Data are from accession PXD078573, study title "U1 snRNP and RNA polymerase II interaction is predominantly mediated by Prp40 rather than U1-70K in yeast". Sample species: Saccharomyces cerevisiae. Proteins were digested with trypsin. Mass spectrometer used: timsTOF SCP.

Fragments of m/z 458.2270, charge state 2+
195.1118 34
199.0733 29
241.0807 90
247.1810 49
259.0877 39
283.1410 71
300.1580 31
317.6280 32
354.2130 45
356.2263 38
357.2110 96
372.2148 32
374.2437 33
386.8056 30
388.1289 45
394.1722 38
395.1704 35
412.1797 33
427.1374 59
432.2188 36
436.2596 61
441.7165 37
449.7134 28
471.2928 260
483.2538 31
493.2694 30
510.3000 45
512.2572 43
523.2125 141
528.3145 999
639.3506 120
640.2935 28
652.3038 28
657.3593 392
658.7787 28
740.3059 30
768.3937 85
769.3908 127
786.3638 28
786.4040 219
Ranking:
1. [Acetyl]-SEEGPQVK (firm, 99%)
PTMs: acetylation on the N-terminus | Elemental formula: C38H62N10O16 | Explained intensity: 69% | Backbone bonds with an ion: 5 of 7 | Source protein: DNA-directed RNA polymerase II subunit RPB3 (RPB3, P16370) | Species: Saccharomyces cerevisiae | Observed mass: 914.439 Da
Assigned peaks:
528.3145 → y5
657.3593 → y6
471.2928 → y4
786.4040 → y7
639.3506 → y6-18
357.2110 → y3-17
241.0807 → b2-18
768.3937 → y7-18
283.1410 → int(GPQ)
388.1289 → b3
259.0877 → b2
374.2437 → y3
412.1797 → int(EGPQ)
449.7134 → precursor-17(2+)